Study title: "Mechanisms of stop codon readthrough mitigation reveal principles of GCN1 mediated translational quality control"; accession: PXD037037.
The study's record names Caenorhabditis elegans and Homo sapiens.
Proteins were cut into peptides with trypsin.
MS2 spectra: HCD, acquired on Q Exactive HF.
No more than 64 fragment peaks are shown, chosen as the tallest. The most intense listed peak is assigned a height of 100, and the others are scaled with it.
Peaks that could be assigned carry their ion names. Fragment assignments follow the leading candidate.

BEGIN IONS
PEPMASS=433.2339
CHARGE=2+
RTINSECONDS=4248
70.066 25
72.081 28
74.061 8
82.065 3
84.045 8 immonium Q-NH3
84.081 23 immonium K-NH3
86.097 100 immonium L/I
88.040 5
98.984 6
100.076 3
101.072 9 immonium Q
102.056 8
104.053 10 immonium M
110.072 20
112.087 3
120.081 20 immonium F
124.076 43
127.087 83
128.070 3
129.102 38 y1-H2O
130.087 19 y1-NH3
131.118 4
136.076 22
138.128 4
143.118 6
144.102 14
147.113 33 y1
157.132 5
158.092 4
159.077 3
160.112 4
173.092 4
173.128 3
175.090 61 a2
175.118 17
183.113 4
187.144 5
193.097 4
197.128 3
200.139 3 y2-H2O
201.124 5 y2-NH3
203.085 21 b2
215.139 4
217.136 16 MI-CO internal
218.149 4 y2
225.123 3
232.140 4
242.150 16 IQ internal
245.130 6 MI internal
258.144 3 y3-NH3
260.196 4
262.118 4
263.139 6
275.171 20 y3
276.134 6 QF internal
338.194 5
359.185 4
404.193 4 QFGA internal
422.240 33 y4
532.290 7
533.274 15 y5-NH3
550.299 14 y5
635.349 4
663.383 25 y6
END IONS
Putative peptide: AMIQFGAK
Probability: 99%
Calculated monoisotopic mass: 864.4528 Da; Share of listed intensity explained: 57%; Bonds covered: 6 of 7; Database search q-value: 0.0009; Protein match: Myosin-1 (myo-1, P02567); Measured neutral mass: 864.453 Da; Residues the ladder does not order: A1-M2